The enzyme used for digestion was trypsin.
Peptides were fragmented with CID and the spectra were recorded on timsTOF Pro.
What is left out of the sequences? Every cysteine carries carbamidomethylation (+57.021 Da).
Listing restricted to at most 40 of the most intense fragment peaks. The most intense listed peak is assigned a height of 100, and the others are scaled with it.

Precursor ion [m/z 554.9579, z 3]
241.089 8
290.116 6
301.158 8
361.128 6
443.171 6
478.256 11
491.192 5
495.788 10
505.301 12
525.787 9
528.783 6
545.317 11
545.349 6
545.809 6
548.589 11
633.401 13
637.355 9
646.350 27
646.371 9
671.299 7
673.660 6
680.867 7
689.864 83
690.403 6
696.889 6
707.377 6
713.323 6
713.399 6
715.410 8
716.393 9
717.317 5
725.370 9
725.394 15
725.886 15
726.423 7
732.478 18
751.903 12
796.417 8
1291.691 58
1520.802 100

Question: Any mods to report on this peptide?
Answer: Modifications to report: none.

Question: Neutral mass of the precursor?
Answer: 1661.852 Da, the result of (m/z minus 1.00728) times 3.

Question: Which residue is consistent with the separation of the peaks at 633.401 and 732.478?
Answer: The distance between the peaks is 99.077, which fits the residue mass of valine (V), 99.068.

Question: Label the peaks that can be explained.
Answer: 1520.802: y14 | 689.864: y12 2+ | 1291.691: y11 | 646.350: y11 2+ | 732.478: y6 | 725.394: y13 2+ | 633.401: y5 | 505.301: y4 | 751.903: y14-H2O 2+ | 545.317: y9 2+ | 495.788: y8 2+ | 796.417: y15 2+ | 680.867: y12-H2O 2+

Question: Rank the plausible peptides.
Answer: {"AAAASSDVEEVKTEKK": 0.99}

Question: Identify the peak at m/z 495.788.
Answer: For m/z 495.788, the assignment is y8 2+: the last 8 residues (EEVKTEKK), charge 2+.

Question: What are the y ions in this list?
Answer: y4, y5, y6, y8, y9, y11, y12, y13, y14 and y15.